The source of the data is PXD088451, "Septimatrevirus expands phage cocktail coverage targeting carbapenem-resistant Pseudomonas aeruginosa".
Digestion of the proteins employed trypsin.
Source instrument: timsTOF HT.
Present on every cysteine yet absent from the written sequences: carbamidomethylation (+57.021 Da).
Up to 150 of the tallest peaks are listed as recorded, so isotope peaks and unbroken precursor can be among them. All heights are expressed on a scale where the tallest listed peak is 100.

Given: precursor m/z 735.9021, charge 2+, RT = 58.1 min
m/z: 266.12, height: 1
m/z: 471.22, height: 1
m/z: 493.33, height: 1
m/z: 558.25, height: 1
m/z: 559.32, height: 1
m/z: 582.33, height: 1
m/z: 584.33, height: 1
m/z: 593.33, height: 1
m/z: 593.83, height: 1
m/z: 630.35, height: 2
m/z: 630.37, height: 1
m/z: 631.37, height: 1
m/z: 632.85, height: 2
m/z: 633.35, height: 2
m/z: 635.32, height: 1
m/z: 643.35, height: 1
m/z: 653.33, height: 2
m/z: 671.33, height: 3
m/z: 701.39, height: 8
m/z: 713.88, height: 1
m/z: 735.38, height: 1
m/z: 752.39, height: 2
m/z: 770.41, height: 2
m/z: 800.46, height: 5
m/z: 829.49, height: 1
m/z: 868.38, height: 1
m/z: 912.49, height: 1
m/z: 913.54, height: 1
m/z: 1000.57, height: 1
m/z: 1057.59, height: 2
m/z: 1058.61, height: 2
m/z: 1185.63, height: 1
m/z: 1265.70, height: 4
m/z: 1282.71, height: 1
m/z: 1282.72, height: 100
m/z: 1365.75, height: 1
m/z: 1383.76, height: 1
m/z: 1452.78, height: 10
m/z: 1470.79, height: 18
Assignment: STPQGSLVAAEAIAR - 0.99
Molecular formula: C62H107N19O22 | Bonds covered: 10 of 14 | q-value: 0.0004 | Protein: Baseplate protein J-like barrel domain-containing protein (A0A6M4B7M4)
Peak identities: y5 = 559.32; y6 +A = 630.35; y7 +A = 701.39; y8 +V = 800.46; y9 +L = 913.54; y10 +S = 1000.57; y11 +G = 1057.59; y12^2+ +Q = 593.33; y13 +P = 1282.72; y14 +T = 1383.76; b5 = 471.22; b6 +S = 558.25; b7 +L = 671.33; b8 +V = 770.41; b10 +AA = 912.49; y12-H2O^2+ = 584.33; y13-NH3 = 1265.70; y13-H2O^2+ = 632.85; y14-H2O = 1365.75; b7-H2O = 653.33; b8-H2O = 752.39; parent = 1470.79; int(PQGSLV) = 582.33; y12^2+ M+1 = 593.83; y13-H2O^2+ M+1 = 633.35